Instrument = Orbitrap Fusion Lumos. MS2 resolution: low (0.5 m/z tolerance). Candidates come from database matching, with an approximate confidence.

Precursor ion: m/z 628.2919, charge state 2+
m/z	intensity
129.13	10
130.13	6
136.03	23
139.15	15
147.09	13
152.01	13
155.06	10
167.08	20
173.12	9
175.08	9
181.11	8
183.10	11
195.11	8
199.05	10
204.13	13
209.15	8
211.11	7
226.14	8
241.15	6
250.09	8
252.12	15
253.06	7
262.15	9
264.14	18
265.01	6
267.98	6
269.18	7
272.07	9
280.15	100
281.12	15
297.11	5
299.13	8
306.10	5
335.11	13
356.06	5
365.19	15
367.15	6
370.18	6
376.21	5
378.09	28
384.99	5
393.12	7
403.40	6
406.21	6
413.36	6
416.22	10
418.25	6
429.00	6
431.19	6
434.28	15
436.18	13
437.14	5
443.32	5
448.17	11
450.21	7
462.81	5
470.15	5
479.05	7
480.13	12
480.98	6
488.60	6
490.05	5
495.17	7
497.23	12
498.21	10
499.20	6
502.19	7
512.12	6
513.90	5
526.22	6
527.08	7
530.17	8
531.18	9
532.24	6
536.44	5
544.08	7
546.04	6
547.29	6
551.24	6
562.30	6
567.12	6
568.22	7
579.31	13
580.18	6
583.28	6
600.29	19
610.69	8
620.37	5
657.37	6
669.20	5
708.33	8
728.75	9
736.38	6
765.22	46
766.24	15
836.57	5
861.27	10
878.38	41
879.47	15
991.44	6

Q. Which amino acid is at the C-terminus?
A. K (lysine).

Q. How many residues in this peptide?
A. 12 amino acid residues.

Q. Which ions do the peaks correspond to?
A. y1 +K (147.09); y2 +G (204.13); y3 +M (335.11); y4 +T (436.18); y7 +GSQ (708.33); y8 +G (765.22); y9 +L (878.38); y10 +L (991.44); b2 +S(+79.97)P (265.01); b3 +L (378.09); y1-H2O (129.13); y4-H2O (418.25); y5-NH3 (547.29); b2-H3PO4 (167.08); b3-H3PO4 (280.15); b4-H3PO4 (393.12); b5-H3PO4 (450.21); b5-H2O (530.17); p-H3PO4++ (579.31); y4 13C (437.14); y8 13C (766.24); y9 13C (879.47)

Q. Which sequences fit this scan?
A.
1. S(+79.97)PLLGGSQTMGK, confident, 99%

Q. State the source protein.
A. Friend leukemia integration 1 transcription factor (Fli1, P26323), residues 241 to 252.